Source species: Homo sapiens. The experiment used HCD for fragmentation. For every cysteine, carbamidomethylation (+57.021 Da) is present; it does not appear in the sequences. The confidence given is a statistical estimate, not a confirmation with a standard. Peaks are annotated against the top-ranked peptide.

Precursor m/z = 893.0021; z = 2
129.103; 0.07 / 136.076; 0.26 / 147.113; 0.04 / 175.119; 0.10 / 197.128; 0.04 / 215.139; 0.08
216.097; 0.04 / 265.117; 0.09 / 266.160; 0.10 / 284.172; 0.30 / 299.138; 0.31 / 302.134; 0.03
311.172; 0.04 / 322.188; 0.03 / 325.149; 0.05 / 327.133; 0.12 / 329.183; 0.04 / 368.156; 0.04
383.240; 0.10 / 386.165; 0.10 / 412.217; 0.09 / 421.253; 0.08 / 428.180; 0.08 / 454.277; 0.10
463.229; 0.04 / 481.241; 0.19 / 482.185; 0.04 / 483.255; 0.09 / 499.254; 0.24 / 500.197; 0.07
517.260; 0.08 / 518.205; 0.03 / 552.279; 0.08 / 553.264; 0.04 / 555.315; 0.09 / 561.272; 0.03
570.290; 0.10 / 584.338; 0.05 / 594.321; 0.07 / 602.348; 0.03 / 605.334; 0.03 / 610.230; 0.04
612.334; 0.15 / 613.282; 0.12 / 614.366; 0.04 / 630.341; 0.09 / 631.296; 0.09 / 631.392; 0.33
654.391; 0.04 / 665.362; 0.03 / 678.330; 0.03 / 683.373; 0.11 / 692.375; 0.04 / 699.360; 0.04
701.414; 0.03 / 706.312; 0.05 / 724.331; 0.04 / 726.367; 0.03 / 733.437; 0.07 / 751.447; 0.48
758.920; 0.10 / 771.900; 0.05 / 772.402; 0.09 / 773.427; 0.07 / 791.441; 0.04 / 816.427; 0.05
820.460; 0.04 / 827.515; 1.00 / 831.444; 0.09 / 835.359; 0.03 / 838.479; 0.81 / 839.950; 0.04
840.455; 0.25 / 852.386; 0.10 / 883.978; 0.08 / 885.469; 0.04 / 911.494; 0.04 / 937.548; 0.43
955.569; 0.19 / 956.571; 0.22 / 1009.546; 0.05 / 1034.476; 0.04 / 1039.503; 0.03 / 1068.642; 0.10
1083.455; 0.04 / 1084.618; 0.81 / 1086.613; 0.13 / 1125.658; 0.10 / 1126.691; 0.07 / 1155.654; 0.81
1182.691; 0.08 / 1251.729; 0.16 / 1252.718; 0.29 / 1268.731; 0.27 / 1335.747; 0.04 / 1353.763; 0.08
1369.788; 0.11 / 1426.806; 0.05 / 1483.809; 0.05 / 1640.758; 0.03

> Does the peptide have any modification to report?
None to report.

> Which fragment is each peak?
y1-18 (129.103); y1 (147.113); int. TL-18 (197.128); int. TL (215.139); int. TGG (216.097); y2-18 (266.160); y2 (284.172); int. GGTL (329.183); y3 (383.240); int. LAVH (421.253); y4 (454.277); b6-18 (499.254); b6 (517.260); a7 (602.348); b7-18 (612.334); b7 (630.341); y6 (654.391); b8-18 (683.373); y7-18 (733.437); y7 (751.447); y8-18 (820.460); y8 (838.479); y9 (937.548); y10 (1084.618); y11 (1155.654); y12 (1268.731); y13 (1369.788); y14 (1426.806); y15 (1483.809)

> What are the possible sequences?
LSTGGTLAFVSPSLAVHK (98%)

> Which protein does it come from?
Transcriptional repressor p66-alpha (GATAD2A, Q86YP4), residues 588 to 605.

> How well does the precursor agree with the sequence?
That is an error of +3.6 ppm, since the calculated m/z is 892.9989.

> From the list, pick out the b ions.
b6 and b7.